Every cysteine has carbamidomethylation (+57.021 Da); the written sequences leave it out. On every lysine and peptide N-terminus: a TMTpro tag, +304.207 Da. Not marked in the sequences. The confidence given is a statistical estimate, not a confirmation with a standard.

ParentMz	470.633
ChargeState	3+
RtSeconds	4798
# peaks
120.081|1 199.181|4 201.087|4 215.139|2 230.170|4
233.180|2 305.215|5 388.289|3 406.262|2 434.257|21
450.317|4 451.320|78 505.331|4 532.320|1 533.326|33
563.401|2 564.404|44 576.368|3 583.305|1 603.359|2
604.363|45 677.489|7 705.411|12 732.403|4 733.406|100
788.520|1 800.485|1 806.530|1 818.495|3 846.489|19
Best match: EVAELLK (0.98)
Mods: only the fixed ones
Bond coverage: 6 of 6
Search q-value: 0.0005
Observed mass: 1408.877 Da
Labelled peaks:
- 451.32: y1
- 564.40: y2
- 677.49: y3
- 806.53: y4
- 434.26: b1
- 533.33: b2
- 604.36: b3
- 733.41: b4
- 846.49: b5
- 788.52: y4-H2O
- 406.26: a1
- 505.33: a2
- 576.37: a3
- 705.41: a4
- 818.50: a5
- 201.09: int. AE
- 305.22: whole tag

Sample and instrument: The sample was sourced from Rattus norvegicus. Conditions of this sample: material: hippocampus; time: young adult (8 weeks old at start); tmt mix: ethanol gavage and water gavage rats; fraction: 2. Cleavage enzyme: trypsin. Instrument used: Q Exactive HF.